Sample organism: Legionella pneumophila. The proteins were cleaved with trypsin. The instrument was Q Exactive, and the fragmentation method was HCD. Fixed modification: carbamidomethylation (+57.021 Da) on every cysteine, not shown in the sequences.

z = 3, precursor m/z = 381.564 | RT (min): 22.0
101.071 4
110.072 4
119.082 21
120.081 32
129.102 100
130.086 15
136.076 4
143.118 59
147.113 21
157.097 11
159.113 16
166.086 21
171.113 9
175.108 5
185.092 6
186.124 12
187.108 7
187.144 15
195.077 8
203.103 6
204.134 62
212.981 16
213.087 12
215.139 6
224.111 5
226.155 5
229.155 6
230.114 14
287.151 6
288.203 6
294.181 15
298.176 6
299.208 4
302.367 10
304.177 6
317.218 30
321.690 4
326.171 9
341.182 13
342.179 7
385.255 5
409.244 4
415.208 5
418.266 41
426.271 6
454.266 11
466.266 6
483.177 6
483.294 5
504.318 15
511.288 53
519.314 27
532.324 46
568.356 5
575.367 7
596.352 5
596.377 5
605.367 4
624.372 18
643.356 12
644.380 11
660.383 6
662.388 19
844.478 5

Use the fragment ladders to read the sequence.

The uncharged mass of the precursor at m/z 381.564 (3+) is 1141.670 Da.

Here is the y series, read from the C-terminus and starting from water plus a proton (19.018):
y1 147.113: +128.095 = K
y2 204.134: +57.021 = G
y3 317.218: +113.084 = L/I
y4 418.266: +101.048 = T
y5 519.314: +101.048 = T
y? 844.478: +325.164 = an unread stretch
From the final y ion to the full peptide (MH+): 298.20 = an unread stretch

b ions, from the N-terminus, starting at a proton (1.007):
b2 171.113: +170.106 = possibly A + V, or G + L/I (order not shown)
b3 299.208: +128.095 = K
b5 511.288: +212.080 = possibly D + P (order not shown)
b6 624.372: +113.084 = L/I

Partial sequence: [gap 170.106]K[gap 212.080]LTTLGK. L = Leu or Ile.

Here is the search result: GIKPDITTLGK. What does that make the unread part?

170.106 = GI (calculated 170.106)
212.080 = PD (calculated 212.080)
Total: 1141.671 Da calculated, 1141.670 Da from the precursor.

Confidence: 0.99
Assignments:
- 129.102: y_1-H2O
- 130.086: y_1-NH3
- 143.118: a_2
- 147.113: y_1
- 159.113: y_3²⁺
- 171.113: b_2
- 186.124: y_2-H2O
- 187.108: y_2-NH3
- 204.134: y_2
- 299.208: b_3
- 304.177: b_6-NH3²⁺
- 317.218: y_3
- 326.171: internal-PDI
- 341.182: internal-KPD
- 418.266: y_4
- 454.266: internal-IKPD
- 483.294: a_5
- 511.288: b_5
- 519.314: y_5
- 596.377: a_6
- 624.372: b_6
- 844.478: y_8